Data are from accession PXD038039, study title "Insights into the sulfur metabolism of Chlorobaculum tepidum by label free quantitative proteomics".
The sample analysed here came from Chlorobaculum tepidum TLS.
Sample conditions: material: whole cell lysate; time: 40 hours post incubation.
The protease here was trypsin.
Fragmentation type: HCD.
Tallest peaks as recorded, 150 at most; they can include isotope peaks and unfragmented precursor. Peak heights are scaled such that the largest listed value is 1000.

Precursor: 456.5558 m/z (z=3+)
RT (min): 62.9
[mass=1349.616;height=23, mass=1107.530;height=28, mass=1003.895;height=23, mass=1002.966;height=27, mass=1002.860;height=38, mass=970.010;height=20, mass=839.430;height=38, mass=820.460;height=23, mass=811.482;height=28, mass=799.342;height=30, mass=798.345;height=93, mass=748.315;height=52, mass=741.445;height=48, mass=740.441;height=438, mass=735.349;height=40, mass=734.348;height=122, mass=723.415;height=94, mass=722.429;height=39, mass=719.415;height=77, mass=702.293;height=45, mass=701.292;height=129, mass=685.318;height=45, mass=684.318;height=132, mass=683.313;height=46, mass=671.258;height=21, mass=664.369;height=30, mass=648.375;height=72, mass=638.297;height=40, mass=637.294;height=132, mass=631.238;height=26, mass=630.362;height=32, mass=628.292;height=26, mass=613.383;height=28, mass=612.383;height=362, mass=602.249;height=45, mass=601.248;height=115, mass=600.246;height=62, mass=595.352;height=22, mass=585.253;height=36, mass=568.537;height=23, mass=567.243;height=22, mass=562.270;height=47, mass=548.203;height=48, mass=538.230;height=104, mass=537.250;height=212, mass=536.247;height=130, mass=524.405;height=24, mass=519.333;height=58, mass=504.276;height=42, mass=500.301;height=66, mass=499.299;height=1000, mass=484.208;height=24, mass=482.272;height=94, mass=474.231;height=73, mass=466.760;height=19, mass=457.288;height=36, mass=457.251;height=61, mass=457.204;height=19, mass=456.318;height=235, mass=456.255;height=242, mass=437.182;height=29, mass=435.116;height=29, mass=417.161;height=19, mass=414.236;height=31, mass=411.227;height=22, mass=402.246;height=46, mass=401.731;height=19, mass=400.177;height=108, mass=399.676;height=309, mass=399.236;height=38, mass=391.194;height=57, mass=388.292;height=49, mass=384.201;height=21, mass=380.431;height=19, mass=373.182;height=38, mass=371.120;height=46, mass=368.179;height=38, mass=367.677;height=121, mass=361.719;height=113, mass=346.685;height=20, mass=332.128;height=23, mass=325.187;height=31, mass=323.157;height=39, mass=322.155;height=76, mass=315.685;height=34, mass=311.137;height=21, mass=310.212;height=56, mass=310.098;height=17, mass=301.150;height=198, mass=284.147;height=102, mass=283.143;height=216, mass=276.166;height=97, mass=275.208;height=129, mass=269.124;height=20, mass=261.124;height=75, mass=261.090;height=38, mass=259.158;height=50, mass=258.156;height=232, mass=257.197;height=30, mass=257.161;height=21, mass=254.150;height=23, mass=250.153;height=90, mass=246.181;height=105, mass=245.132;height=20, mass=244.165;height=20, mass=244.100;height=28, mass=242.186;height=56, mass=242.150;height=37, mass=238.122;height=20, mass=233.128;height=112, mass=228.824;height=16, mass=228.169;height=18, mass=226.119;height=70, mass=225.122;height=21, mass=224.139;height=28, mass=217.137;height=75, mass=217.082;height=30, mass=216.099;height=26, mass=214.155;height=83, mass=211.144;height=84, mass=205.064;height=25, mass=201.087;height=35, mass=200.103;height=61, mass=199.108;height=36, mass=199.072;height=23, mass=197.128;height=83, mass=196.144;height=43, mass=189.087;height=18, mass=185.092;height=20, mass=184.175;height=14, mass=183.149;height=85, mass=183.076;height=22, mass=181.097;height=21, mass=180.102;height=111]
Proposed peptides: {"LM[Oxidation]GDDTAEMIKK": "fairly confident"}
Mods: oxidation on M2 | Formula: C56H98N14O21S2 | Explained intensity: 9% | Backbone bonds with an ion: 7 of 11 | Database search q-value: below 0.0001 | Protein: Transcriptional regulator, putative (CT0903, Q8KDZ1) | Residues: 160-171 | Stretches of unproven order: L1-M2, G3-D5
Fragment ions: 275.208 is y2, 388.292 is y3, 519.333 is y4, 648.375 is y5, 719.415 is y6, 820.460 is y7, 1107.530 is y10, 261.124 is b2, 548.203 is b5, 257.197 is y2-18, 630.362 is y5-18, 315.685 is y5-18^2+, 401.731 is y7-18^2+, 197.128 is b2-64, 254.150 is b3-64, 585.253 is b6-64, 631.238 is b6-18
Another precursor seems to contribute: TAQLPQVR, 2+, precursor 456.77. Ions: 301.150 is b3, 402.246 is y3, 414.236 is b4, 499.299 is y4, 612.383 is y5, 740.441 is y6, 811.482 is y7